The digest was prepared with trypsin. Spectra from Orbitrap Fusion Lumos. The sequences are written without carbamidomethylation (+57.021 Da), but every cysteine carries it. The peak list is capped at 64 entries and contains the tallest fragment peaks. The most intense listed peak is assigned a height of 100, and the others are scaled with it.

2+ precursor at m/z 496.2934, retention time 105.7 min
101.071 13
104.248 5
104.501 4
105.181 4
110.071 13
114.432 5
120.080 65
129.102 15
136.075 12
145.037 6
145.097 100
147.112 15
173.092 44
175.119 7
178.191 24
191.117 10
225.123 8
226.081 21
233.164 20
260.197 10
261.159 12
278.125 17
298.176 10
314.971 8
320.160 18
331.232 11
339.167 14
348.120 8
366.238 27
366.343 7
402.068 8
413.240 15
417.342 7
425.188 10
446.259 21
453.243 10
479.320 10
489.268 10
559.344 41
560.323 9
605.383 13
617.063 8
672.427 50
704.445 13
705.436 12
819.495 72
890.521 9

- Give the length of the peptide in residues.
  A total of 10 residues.

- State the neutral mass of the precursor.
  990.572 Da, the result of (m/z minus 1.00728) times 2.

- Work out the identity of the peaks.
  imm. F (120.080), a2 (145.097), b2 (173.092), int FI-CO (233.164), int FI (261.159), b3 (320.160), y5 (446.259), y6 (559.344), y7 (672.427), y8 (819.495)

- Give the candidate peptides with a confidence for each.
  1. TAFILGSGLL | 0.95

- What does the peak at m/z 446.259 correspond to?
  At m/z 446.259: y5, corresponding to the last 5 residues (GSGLL), charge 1+.

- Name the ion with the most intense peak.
  That's a2 at m/z 145.097, in other words the first 2 residues (TA), charge 1+, minus CO.

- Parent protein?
  Fatty acid hydroxylase domain-containing protein 2 (FAXDC2, Q96IV6), residues 27 to 36.